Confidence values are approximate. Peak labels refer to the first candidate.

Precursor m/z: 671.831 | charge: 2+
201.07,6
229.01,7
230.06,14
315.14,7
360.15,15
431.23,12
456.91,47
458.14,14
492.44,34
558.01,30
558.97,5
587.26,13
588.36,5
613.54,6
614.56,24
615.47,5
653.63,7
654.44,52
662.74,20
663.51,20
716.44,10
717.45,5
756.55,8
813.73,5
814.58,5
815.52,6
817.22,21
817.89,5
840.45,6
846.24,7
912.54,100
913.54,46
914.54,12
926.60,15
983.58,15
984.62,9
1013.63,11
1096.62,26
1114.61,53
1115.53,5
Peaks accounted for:
m/z 587.26: y4
m/z 716.44: y5
m/z 815.52: y6
m/z 912.54: y7
m/z 456.91: y7++
m/z 983.58: y8
m/z 492.44: y8++
m/z 1114.61: y9
m/z 558.01: y9++
m/z 614.56: y10++
m/z 360.15: b3
m/z 431.23: b4
m/z 756.55: b7
m/z 1096.62: y9-H2O
m/z 201.07: a2
m/z 662.74: precursor-H2O++
m/z 588.36: y4 isotope
m/z 717.45: y5 isotope
m/z 913.54: y7 isotope
m/z 984.62: y8 isotope
m/z 1115.53: y9 isotope
Best match: DLMAPVEHQFR
Chance of being right: 99%
Competing matches: nothing close
Chemical formula: C59H91N17O17S; Share of listed intensity explained: 69%; Bonds covered: 7 of 10; Observed mass: 1341.647 Da

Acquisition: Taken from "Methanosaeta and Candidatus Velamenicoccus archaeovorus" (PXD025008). Protein digestion was performed with trypsin. Instrument used: LTQ Orbitrap Velos. Fragmentation used: CID. Fragment m/z values are accurate only to about 0.5.